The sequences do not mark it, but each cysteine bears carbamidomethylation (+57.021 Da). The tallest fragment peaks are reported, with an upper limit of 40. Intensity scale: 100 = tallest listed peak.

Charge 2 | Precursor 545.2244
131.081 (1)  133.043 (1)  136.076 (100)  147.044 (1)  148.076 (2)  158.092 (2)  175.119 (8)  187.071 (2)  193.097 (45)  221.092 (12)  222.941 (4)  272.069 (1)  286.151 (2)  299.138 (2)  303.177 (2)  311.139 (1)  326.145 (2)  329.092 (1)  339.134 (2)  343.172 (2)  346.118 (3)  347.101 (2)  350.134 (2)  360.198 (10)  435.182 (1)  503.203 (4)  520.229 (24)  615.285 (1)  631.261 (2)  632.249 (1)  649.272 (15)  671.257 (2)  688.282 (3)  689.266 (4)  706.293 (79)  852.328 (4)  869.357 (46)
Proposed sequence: GYYGECGQR - confident, 99%
Modified residues: only the fixed ones
Molecular formula: C45H64N14O16S
Mass error: -0.3 ppm
Protein match: Alanine aminotransferase 2 (KK1_012566, A0A151TGW4)
Protein positions: 292-300
Organism: Cajanus cajan
Precursor neutral mass: 1088.434 Da
Fragment annotation:
m/z 136.076: Imm-Y
m/z 706.293: y6
m/z 869.357: y7
m/z 193.097: a2
m/z 520.229: y4
m/z 649.272: y5
m/z 221.092: b2
m/z 360.198: y3
m/z 175.119: y1
m/z 689.266: y6-NH3
m/z 503.203: y4-NH3
m/z 852.328: y7-NH3
m/z 688.282: y6-H2O
m/z 346.118: CGQ internal
m/z 343.172: y3-NH3
m/z 350.134: YGE internal
m/z 158.092: y1-NH3
m/z 347.101: GEC internal
m/z 631.261: y5-H2O
m/z 187.071: GE internal
m/z 303.177: y2
m/z 286.151: y2-NH3
m/z 632.249: y5-NH3
m/z 133.043: Imm-C(cam)
m/z 329.092: GEC-H2O internal
m/z 435.182: y7++

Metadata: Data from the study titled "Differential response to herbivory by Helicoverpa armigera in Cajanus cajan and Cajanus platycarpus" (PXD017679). Biological source: Cajanus cajan. The sample: material: leaf. Peptides were produced with trypsin as the protease. Mass spectrometer: Q Exactive HF.